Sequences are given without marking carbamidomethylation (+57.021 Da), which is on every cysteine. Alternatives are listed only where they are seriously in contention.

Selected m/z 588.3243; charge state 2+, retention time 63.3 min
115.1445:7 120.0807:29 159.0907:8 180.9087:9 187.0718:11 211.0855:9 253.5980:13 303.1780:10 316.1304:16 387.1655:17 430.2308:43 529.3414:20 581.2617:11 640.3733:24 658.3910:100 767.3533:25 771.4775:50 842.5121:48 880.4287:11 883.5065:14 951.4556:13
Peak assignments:
303.18  y2
658.39  y5
771.48  y6
842.51  y7
187.07  b2
640.37  y5-H2O
316.13  b3-H2O
387.17  b4-H2O
120.08  imm(F)
Shortlist:
* EGFAIELLQR (very high)
Mods: none; Calculated monoisotopic mass: 1174.6346 Da; Error: -0.5 ppm; Matched intensity: 63%; Backbone bonds with an ion: 5 of 9; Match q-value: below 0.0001; Observed mass: 1174.634 Da; Order taken from the database: E1-G2, E6-L8, Q9-R10

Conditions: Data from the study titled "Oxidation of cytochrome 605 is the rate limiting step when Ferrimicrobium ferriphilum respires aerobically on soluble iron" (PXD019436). Sample origin: Ferrimicrobium acidiphilum DSM 19497. The study asks which respiratory proteins let the acidophilic actinobacterium Ferrimicrobium acidiphilum oxidise extracellular ferrous iron, combining in situ absorbance kinetics on intact cells with genomic and proteomic analysis. For the proteome, a single cell pellet was digested and fractionated offline into 12 fractions, each analysed by LC-MS/MS. Experimental condition: strain: DSM 19497; material: cells. The proteins had been digested by trypsin. Note that the data were acquired on Orbitrap Fusion with HCD fragmentation.